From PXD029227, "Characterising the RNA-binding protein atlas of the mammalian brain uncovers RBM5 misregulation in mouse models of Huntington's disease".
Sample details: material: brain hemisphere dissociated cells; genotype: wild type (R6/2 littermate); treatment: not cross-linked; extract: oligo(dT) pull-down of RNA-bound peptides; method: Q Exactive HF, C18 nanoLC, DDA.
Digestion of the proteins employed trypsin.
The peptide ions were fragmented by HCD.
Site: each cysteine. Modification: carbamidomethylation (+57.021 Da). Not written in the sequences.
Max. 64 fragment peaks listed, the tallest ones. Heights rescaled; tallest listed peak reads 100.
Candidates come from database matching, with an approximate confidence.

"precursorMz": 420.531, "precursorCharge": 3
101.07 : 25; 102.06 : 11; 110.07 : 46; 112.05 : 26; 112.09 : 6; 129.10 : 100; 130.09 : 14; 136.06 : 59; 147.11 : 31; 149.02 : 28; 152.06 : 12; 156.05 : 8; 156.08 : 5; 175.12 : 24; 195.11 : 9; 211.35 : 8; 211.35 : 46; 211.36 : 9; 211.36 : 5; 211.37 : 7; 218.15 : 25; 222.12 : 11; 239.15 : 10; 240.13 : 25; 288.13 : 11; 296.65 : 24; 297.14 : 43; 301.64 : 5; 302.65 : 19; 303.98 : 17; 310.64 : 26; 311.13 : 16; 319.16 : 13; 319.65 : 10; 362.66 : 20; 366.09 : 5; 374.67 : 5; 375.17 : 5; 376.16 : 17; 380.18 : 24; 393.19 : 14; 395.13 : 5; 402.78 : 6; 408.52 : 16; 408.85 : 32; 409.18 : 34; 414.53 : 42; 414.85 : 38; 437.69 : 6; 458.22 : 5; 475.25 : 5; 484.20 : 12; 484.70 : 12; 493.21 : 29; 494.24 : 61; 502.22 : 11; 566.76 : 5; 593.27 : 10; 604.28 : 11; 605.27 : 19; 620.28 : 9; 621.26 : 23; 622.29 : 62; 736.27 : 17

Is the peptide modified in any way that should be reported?
Yes, record dioxidation on W8.

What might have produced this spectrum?
QKEDHQTW(diox)R
Match confidence: fairly confident

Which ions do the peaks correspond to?
175.12,y1 +R
393.19,y2 +W(diox)
494.24,y3 +T
622.29,y4 +Q
380.18,y5 2+ +H
437.69,y6 2+ +D
502.22,y7 2+ +E
319.65,b5 2+
376.16,y2-NH3
604.28,y4-H2O
605.27,y4-NH3
302.65,y4-H2O 2+
493.21,y7-H2O 2+
239.15,b2-H2O
240.13,b2-NH3
484.20,b4-NH3
620.28,b5-H2O
621.26,b5-NH3
310.64,b5-H2O 2+
311.13,b5-NH3 2+
374.67,b6-H2O 2+
375.17,b6-NH3 2+
101.07,a1
414.53,parent-H2O 3+
414.85,parent-NH3 3+
102.06,immonium E
110.07,immonium H
112.09,immonium R-NH3

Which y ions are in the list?
y1, y2, y3, y4, y5, y6 and y7.

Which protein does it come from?
Solute carrier family 12 member 5 (Slc12a5, Q91V14), residues 804 to 812.

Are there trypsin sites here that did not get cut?
n = 1; after K2.

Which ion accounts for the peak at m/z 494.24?
Peak m/z 494.24 -> y3: the last 3 residues (TWR), charge 1+.